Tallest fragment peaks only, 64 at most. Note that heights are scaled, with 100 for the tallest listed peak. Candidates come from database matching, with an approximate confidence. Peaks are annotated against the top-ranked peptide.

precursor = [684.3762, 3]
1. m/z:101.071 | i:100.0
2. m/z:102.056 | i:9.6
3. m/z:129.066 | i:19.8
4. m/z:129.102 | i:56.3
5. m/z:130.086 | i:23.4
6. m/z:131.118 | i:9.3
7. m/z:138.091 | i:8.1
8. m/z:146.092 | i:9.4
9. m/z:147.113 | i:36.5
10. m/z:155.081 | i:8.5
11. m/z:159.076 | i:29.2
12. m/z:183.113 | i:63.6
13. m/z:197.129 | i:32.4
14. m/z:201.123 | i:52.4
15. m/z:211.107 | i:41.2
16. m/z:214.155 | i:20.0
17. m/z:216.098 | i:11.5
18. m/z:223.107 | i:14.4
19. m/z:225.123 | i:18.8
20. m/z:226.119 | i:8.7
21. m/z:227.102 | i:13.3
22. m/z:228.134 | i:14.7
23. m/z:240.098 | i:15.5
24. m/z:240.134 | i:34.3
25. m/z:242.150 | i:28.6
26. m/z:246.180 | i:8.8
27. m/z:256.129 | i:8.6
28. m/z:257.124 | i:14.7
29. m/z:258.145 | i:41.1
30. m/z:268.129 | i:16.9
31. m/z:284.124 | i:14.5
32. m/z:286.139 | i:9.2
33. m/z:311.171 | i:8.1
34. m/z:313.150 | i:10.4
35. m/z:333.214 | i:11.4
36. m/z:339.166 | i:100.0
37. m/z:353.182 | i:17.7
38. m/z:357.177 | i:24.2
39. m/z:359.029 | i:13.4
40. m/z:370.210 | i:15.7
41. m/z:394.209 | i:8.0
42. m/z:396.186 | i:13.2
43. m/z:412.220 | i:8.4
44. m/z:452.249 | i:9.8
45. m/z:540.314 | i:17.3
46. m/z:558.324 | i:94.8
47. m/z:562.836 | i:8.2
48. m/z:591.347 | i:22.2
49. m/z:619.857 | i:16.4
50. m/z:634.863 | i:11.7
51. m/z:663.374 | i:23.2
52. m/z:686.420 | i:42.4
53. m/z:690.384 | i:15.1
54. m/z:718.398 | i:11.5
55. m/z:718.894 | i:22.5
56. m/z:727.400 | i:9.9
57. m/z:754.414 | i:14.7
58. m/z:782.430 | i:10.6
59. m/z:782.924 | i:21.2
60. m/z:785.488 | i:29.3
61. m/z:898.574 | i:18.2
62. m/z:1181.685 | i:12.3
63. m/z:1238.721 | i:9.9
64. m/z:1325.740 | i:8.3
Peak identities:
ion	m/z
y1	147.113
y2	246.180
y3	333.214
y6	558.324
y7	686.420
y8	785.488
y9	898.574
y11	1181.685
y11++	591.347
y12	1238.721
y12++	619.857
y13	1325.740
y13++	663.374
y14++	727.400
b3	357.177
y1-H2O	129.102
y1-NH3	130.086
y6-H2O	540.314
y14-H2O++	718.398
y14-NH3++	718.894
y15-H2O++	782.430
y15-NH3++	782.924
b2-H2O	211.107
b3-H2O	339.166
b4-H2O	452.249
a1	102.056
a2	201.123
GA internal	129.066
GP internal	155.081
AS internal	159.076
QL-CO internal	214.155
QS internal	216.098
PGA internal	226.119
VQ internal	228.134
ASV-H2O internal	240.134
QL internal	242.150
PE[+57.0215]-CO internal	256.129
QQ internal	257.124
ASV internal	258.145
PE[+57.0215] internal	284.124
PGAS internal	313.150
QLQ internal	370.210
PGASV internal	412.220
imm(Q)	101.071
Best match: EVQLQQSGPE[+57.0215]LVKPGASVK [favoured, 75%]
Precursor neutral mass: 2050.107 Da

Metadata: The protease here was trypsin. Measured on Q Exactive HF (HCD).